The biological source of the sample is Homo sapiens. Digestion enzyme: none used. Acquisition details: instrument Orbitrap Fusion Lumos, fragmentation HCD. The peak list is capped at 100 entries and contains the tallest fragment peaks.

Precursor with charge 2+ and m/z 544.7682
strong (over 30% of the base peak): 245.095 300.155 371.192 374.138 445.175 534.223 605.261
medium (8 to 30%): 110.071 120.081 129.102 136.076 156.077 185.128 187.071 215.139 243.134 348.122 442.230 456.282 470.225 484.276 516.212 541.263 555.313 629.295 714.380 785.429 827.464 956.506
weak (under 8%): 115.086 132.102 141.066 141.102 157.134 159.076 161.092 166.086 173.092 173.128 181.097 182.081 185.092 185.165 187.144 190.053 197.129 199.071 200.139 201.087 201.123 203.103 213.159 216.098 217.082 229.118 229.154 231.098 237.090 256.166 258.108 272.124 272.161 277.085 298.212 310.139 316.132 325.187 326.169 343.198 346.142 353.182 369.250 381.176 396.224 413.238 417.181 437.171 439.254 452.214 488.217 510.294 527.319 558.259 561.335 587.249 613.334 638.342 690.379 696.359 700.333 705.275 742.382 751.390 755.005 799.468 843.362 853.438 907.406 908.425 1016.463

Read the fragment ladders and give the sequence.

Precursor m/z 544.7682, charge 2+, neutral mass 1087.522 Da.

For the y series, read from the C-terminus and start from water plus a proton (19.018):
y2 161.092: +142.074 = perhaps A + A
y4 437.171: +276.079 = perhaps E + M(+15.99) (order unknown)
y5 534.223: +97.052 = P
y6 605.261: +71.038 = A
Final y -> MH+: 483.27 = a stretch that the mass alone does not identify

b ladder, starting at 1.007 for a proton, read from the N-terminus:
b 187.071: +186.064 = perhaps W, or A + D, or E + G (order unknown)
b 300.155: +113.084 = L/I
b 371.192: +71.037 = A
b 484.276: +113.084 = L/I
b 555.313: +71.037 = A

What the steps support is [gap 186.064]LALAP[gap 276.079][gap 142.074]; they leave the rest open. Mass does not tell L from I, so L stands for either.

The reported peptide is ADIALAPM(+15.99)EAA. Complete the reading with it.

Gap 186.064 -> AD (186.064)
Gap 276.079 -> M(+15.99)E (276.078)
Gap 142.074 -> AA (142.074)
Its calculated mass is 1087.522 Da, and the precursor gives 1087.522.

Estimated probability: 0.99
Peak labels: 159.076 [a2]; 161.092 [y2]; 187.071 [b2]; 256.166 [internal ALA]; 272.124 [y3-H2O]; 272.161 [a3]; 298.212 [internal IAL]; 300.155 [b3]; 316.132 [internal APM(+15.99)]; 343.198 [a4]; 348.122 [internal M(+15.99)EA]; 353.182 [b4-H2O]; 369.250 [internal IALA]; 371.192 [b4]; 374.138 [internal PM(+15.99)E]; 413.238 [internal DIAL]; 437.171 [y4]; 445.175 [internal APM(+15.99)E]; 456.282 [a5]; 470.225 [y5-CH4SO]; 484.276 [b5]; 516.212 [y5-H2O]; 527.319 [a6]; 534.223 [y5]; 541.263 [y6-CH4SO]; 555.313 [b6]; 587.249 [y6-H2O]; 605.261 [y6]; 700.333 [y7-H2O]